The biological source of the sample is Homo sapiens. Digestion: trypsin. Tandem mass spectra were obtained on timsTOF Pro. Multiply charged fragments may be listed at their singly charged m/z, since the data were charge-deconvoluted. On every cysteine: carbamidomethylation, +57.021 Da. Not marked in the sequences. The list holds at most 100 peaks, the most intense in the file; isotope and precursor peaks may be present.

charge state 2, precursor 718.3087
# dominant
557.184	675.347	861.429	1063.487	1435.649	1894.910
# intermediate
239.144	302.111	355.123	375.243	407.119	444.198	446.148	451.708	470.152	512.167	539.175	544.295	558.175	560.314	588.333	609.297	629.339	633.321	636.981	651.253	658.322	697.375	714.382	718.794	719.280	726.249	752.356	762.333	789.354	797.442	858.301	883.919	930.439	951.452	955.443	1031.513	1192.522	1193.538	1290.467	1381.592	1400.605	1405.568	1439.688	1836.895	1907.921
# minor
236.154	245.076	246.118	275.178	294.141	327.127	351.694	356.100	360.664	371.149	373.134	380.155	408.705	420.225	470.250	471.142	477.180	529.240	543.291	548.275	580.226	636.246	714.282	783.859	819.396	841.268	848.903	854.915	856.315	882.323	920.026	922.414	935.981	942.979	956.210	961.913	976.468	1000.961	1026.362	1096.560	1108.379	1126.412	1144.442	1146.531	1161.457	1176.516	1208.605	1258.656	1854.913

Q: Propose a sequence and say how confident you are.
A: ENEDSWDWVQK (near certain, 99%)

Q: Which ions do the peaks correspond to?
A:
* 355.123 = b(3)-H2O
* 373.134 = b(3)
* 470.152 = b(4)-H2O
* 471.142 = b(4)-NH3
* 529.240 = internal DWVQ
* 543.291 = y(4)-NH3
* 557.184 = b(5)-H2O
* 558.175 = b(5)-NH3
* 560.314 = y(4)
* 658.322 = y(5)-NH3
* 675.347 = y(5)
* 858.301 = b(7)-H2O
* 861.429 = y(6)
* 930.439 = y(7)-H2O
* 1063.487 = y(8)
* 1144.442 = b(9)-NH3
* 1161.457 = b(9)
* 1192.522 = y(9)

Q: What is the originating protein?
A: Integrin alpha-9 (ITGA9, Q13797), residues 1023 to 1033.

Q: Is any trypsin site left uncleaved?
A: The peptide contains none.